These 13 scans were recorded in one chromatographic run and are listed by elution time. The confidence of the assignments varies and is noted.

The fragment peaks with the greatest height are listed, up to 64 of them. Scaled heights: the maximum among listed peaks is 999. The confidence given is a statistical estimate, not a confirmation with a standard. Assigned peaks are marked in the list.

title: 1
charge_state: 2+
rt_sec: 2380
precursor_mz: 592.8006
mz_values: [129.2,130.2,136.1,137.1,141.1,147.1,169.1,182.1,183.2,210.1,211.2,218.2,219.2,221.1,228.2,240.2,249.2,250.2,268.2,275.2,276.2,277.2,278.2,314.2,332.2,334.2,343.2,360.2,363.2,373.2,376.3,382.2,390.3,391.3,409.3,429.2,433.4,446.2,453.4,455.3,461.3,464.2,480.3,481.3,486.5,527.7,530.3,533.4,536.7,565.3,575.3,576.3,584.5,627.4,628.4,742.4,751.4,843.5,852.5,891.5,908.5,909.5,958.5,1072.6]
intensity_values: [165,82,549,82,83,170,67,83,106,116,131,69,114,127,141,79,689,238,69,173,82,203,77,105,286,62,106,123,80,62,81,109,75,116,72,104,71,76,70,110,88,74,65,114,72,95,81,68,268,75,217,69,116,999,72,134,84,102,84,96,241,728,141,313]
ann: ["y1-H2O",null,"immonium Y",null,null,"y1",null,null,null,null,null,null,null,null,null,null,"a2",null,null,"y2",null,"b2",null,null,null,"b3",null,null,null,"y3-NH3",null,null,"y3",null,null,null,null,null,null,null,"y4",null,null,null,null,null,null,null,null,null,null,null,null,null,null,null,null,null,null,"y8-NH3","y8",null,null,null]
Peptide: IYGTAW[+31.9898]ADKK
Confidence: 85%
Not ruled out: other - 15%
Error: -0.6 ppm
Explained intensity: 26%
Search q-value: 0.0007
Neutral mass: 1183.587 Da
Residues the ladder does not order: I1-Y2, T4-W6

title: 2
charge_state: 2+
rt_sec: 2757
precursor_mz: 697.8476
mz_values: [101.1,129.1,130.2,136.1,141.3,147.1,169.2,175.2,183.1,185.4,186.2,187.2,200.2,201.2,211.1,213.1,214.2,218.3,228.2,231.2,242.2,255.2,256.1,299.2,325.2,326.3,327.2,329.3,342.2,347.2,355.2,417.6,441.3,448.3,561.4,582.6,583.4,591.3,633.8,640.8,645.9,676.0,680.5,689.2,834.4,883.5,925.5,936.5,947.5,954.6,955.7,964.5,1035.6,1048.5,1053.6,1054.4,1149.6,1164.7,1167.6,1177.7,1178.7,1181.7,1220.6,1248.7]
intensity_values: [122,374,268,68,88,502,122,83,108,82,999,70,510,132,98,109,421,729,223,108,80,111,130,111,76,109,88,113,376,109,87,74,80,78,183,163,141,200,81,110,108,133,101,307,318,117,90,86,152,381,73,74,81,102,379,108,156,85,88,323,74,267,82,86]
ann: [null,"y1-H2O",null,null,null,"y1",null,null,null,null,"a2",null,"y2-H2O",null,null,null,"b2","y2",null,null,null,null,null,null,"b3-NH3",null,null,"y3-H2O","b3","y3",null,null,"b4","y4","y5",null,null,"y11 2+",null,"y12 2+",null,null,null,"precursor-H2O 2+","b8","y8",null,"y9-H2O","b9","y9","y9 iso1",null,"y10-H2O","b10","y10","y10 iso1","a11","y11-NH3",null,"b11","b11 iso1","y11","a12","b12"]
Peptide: NVQVANADLTEAK with a sodium ion in place of a proton (+21.982 Da) (unlocalised)
Confidence: 90%
Neutral mass: 1393.681 Da

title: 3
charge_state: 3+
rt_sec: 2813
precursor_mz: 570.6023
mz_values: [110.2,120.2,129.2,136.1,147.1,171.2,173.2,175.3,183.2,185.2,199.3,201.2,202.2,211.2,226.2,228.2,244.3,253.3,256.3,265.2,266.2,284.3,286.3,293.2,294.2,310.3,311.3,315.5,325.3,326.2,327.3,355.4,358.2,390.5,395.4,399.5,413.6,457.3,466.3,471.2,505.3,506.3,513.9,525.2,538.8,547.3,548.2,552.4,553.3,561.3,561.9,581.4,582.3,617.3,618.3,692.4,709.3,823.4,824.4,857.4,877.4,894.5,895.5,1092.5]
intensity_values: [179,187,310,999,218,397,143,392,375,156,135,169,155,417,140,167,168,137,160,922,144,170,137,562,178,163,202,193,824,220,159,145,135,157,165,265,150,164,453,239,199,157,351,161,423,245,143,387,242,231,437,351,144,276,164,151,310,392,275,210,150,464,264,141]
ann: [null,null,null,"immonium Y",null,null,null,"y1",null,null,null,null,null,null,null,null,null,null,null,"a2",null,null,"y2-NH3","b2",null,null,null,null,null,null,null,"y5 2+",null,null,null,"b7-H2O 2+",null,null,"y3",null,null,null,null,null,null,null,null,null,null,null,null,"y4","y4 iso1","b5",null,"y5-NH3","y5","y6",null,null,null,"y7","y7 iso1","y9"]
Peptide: YEPLNPTANQDYQR with an M+1 precursor
Confidence: 99%
Explained intensity: 37%
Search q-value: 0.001
Neutral mass: 1708.785 Da (M+1 peak)
Residues the ladder does not order: Y1-E2, P3-N5, P6-T7, Y12-Q13

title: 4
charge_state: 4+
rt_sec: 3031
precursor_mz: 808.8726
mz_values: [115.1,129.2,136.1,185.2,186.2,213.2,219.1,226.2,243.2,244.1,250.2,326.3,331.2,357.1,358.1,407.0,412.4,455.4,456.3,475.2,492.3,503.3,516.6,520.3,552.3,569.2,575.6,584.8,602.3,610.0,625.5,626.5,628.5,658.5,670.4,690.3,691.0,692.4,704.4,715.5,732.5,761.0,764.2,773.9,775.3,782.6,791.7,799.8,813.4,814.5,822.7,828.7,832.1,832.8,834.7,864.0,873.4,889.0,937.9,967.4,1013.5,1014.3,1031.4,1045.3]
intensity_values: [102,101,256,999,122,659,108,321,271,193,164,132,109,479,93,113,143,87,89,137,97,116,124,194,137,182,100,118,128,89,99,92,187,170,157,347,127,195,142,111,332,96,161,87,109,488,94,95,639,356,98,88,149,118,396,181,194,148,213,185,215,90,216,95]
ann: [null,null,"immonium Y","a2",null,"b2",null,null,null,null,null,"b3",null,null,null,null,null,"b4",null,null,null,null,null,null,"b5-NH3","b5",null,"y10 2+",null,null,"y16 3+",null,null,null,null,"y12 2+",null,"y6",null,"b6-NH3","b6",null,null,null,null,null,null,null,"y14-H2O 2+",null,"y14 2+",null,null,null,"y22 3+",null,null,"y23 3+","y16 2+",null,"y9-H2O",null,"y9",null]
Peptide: LVIENYPQGESEMVTM[+31.9898]PNHPNKPEM[+15.9949]GSR
Confidence: 30%
Not ruled out: LVIENYPQGESEM[+31.9898]VTMPNHPNKPEM[+15.9949]GSR - 5%; other - 65%
Same sequence; the site is what is uncertain.
Neutral mass: 3231.461 Da

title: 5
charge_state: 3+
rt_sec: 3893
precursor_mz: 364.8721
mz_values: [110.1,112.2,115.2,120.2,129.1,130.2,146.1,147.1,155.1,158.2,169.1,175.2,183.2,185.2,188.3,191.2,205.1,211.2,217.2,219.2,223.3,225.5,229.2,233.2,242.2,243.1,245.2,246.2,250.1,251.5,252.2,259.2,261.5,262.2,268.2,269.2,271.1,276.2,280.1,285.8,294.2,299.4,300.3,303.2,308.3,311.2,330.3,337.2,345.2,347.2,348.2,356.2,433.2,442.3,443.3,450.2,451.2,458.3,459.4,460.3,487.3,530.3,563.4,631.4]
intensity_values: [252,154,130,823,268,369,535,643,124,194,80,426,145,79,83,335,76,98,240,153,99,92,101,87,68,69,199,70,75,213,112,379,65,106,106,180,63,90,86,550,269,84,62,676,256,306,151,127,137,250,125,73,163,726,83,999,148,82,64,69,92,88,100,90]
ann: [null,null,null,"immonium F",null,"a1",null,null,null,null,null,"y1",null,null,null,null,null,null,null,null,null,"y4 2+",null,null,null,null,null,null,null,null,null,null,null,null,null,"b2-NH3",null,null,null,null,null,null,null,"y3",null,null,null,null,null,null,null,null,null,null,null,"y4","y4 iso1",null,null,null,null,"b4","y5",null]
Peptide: [+26.0157]-MKPFIFGAR
Confidence: 70%
Not ruled out: other - 30%
Neutral mass: 1091.594 Da

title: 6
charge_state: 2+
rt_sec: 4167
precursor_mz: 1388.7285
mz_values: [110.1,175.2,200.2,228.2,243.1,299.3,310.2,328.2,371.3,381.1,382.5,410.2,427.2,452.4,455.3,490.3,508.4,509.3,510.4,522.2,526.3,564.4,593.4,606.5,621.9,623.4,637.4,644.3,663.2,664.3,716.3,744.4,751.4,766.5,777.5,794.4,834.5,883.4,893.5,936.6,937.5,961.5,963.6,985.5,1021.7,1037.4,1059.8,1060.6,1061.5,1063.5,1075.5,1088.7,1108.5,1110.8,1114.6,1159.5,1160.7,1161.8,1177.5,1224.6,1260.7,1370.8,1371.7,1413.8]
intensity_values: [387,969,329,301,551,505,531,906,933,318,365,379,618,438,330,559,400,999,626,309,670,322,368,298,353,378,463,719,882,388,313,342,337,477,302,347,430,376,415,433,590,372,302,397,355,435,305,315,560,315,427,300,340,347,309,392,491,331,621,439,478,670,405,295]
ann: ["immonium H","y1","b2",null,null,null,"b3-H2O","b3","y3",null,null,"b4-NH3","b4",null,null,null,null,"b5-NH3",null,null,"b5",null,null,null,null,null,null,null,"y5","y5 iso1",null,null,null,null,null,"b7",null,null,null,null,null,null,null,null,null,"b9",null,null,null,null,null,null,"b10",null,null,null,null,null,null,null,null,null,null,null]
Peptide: QAQVVMHDQAPALIIAHSTVYEPVR with an M+3 precursor
Confidence: 90%
Explained intensity: 31%
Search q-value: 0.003
Neutral mass: 2775.442 Da (M+3 peak)
Residues the ladder does not order: Q1-A2, M6-H7, D8-Q9, P11-V20, Y21-E22, P23-V24

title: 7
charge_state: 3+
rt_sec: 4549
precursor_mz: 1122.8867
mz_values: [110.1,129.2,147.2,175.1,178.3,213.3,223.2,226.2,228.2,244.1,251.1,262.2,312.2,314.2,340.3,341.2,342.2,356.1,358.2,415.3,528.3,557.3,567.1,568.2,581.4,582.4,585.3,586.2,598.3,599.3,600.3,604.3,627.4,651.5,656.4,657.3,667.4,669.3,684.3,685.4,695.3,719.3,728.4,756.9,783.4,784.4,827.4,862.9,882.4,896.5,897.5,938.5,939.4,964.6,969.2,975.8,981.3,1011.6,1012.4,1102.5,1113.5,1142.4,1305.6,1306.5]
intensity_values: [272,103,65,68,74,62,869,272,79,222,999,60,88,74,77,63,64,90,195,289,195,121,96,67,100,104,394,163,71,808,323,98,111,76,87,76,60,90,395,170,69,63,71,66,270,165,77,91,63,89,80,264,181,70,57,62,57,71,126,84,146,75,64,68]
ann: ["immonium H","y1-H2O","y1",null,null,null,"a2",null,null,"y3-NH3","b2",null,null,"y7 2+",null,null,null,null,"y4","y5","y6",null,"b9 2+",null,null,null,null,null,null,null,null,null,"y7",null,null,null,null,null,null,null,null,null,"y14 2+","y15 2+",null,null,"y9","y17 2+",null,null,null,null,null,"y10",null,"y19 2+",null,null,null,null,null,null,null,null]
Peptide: HLPDEFDDYVANPKPN[+0.9840]GYQSIHTVVLGPGGK with an M+1 precursor
Confidence: 85%
Not ruled out: other - 15%
Explained intensity: 39%
Neutral mass: 3365.638 Da (M+1 peak)
Residues the ladder does not order: H1-L2, P3-Y9, V10-N12, P13-K14, P15-N16, Y18-I21, T23-V24, P28-G30

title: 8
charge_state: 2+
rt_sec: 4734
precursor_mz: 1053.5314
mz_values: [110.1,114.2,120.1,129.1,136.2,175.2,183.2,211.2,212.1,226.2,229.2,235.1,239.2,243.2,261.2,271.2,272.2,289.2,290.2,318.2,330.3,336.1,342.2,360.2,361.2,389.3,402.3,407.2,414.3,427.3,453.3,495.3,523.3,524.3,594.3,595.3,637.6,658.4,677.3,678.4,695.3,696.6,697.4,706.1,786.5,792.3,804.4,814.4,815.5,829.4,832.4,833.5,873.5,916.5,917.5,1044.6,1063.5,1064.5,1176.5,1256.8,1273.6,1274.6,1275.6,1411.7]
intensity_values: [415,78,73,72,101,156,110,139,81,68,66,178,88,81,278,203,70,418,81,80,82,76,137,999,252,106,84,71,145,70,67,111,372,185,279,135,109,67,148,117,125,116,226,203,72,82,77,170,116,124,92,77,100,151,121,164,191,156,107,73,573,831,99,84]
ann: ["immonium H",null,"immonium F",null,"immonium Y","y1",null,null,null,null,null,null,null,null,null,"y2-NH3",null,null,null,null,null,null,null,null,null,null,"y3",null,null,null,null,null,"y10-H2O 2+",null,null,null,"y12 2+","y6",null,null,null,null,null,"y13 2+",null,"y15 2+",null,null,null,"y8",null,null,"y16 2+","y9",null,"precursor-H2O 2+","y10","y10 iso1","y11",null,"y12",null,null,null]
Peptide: [+43.0058]-VFAYATHPIFSGNAANNLR
Confidence: 85%
Not ruled out: other - 15%
Error: +1.9 ppm
Explained intensity: 32%
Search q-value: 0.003
Neutral mass: 2105.048 Da
Residues the ladder does not order: V1-A3, A5-T6, G12-N13, A14-N16, N17-L18

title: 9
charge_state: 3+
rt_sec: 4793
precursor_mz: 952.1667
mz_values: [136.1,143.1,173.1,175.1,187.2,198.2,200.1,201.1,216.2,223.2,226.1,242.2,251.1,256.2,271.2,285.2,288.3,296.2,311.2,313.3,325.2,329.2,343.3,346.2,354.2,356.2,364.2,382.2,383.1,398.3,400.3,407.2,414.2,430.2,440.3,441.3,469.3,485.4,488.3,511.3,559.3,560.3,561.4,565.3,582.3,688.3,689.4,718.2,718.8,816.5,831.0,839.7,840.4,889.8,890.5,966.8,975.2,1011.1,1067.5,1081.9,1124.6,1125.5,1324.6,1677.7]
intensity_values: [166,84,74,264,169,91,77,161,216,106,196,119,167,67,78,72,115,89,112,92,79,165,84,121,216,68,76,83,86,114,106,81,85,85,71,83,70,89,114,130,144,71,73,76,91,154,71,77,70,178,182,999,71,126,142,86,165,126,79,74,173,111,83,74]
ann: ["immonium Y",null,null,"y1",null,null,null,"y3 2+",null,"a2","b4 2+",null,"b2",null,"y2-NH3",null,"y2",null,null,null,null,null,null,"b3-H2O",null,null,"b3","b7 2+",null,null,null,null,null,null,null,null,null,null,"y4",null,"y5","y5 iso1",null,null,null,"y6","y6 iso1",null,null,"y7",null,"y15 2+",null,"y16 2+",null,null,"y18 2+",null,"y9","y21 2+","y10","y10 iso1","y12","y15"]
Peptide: YSLSQLAAAGLTPQQSLGNHQEASLLR with an M+1 precursor
Confidence: 50%
Not ruled out: YSISQLAAAGLTPQQSLGNHQEASLLR with an M+1 precursor - 50%
Mass alone cannot separate the I and L versions.
Neutral mass: 2853.478 Da (M+1 peak)

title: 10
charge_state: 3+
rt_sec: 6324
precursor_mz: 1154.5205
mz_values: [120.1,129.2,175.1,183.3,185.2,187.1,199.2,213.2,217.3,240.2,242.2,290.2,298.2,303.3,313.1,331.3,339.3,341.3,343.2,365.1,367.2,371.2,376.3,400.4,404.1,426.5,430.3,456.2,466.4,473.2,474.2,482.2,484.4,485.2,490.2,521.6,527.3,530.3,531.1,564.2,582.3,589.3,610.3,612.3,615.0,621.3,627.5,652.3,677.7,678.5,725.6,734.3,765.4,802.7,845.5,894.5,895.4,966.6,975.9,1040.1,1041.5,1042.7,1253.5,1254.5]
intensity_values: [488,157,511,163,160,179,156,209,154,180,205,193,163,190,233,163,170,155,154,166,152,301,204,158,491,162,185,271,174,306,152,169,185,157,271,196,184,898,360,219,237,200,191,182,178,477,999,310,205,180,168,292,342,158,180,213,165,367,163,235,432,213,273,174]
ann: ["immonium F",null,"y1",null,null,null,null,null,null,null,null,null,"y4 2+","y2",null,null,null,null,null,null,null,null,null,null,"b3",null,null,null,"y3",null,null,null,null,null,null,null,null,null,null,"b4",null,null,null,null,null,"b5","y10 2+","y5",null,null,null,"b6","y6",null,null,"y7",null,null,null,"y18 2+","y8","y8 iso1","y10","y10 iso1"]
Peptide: C[+39.9949]IFC[+57.0215]GLC[+57.0215]EEAC[+57.0215]PTTAIQLTPDFELGEYKR
Confidence: 70%
Not ruled out: other - 30%
Neutral mass: 3460.540 Da

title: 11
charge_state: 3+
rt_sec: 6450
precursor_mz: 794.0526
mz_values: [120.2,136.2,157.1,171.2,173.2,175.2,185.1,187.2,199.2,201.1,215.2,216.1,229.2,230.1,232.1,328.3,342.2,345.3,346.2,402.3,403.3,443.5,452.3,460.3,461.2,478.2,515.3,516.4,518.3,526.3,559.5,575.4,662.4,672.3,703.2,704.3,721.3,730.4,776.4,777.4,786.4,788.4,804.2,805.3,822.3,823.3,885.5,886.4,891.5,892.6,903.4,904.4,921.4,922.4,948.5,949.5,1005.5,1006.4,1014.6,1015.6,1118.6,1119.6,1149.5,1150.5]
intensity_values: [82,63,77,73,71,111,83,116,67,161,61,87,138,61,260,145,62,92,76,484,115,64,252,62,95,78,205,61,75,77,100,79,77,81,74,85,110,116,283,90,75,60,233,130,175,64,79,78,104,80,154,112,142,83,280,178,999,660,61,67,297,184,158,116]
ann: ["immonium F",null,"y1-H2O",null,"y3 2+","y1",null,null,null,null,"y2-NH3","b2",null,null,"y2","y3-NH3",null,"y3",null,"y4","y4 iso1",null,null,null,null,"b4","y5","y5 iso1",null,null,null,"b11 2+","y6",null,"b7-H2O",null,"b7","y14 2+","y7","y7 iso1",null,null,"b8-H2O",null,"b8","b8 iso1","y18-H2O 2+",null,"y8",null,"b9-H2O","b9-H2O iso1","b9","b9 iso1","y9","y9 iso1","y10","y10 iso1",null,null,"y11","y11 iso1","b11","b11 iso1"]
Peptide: NTM[+15.9949]DN[+0.9840]GATVLDILGGDNFIGLGR
Confidence: 95%
Error: -0.7 ppm
Explained intensity: 74%
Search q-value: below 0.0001
Neutral mass: 2379.136 Da
Residues the ladder does not order: N1-T2, M3-D4, N5-A7, L10-D11

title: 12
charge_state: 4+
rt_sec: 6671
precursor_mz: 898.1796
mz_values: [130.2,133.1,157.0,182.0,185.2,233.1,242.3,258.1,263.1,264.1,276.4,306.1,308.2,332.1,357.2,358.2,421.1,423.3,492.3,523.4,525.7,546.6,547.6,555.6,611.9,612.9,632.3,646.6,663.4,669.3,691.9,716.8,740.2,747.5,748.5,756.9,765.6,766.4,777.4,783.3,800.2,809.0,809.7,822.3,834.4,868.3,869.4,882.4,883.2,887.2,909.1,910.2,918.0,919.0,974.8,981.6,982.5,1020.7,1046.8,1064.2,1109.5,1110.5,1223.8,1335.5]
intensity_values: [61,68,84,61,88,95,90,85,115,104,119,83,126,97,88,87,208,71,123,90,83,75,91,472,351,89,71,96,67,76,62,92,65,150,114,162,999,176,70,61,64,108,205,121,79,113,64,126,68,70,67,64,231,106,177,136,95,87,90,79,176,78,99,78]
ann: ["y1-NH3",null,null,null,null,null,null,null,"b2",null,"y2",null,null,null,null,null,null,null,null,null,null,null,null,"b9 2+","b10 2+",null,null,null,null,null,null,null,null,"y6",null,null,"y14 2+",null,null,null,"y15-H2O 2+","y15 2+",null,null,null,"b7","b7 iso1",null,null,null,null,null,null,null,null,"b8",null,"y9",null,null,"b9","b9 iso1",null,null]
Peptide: DM[+15.9949]IQNHLLQILC[+57.0215]MIAM[+31.9898]SPPSDLSADSIRDEK
Confidence: 60%
Not ruled out: DM[+15.9949]IQNHLLQILC[+57.0215]M[+31.9898]IAMSPPSDLSADSIRDEK - 25%; other - 15%
Same sequence; the site is what is uncertain.
Neutral mass: 3588.689 Da

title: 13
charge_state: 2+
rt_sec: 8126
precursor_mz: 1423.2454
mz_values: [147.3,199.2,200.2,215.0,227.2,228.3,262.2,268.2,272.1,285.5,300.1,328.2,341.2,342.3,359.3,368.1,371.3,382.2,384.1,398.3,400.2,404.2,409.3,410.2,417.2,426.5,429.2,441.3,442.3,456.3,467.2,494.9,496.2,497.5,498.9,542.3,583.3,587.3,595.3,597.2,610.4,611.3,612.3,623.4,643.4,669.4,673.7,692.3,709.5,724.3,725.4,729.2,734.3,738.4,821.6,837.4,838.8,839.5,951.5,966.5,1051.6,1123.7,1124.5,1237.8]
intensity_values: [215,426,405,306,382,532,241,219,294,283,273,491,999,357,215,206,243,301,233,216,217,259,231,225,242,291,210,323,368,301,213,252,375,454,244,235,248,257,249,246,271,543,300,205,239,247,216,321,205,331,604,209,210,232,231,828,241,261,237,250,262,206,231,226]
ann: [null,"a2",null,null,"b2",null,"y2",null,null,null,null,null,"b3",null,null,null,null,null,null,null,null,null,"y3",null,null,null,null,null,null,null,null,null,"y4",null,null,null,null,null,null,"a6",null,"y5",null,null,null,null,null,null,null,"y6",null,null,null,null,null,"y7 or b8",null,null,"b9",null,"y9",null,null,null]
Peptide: IINIGNPDNEASIQELATLLLDSFDK with an M+2 precursor
Confidence: 85%
Not ruled out: other - 15%
Explained intensity: 26%
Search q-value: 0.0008
Neutral mass: 2844.476 Da (M+2 peak)
Residues the ladder does not order: I4-N9, E10-A17, T18-L20, D25-K26

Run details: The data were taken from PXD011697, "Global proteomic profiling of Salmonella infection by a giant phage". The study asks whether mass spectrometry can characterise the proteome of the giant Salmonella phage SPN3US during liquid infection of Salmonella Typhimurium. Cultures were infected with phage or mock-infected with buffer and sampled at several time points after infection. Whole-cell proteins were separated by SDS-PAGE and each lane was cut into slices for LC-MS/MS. Cells pelleted, boiled in SDS buffer, separated on 12% SDS-PAGE, each lane cut into six slices, reduced (TCEP), alkylated (iodoacetamide), trypsin digested in gel; HPLC-ESI-MS/MS on Orbitrap Fusion Lumos. Experimental condition: organism: Salmonella enterica serovar Typhimurium; material: cells; medium: M9CA medium with glucose. For digestion, trypsin was used. Measurements were performed with Orbitrap Fusion Lumos as the instrument. Fragment m/z values are accurate only to about 0.5.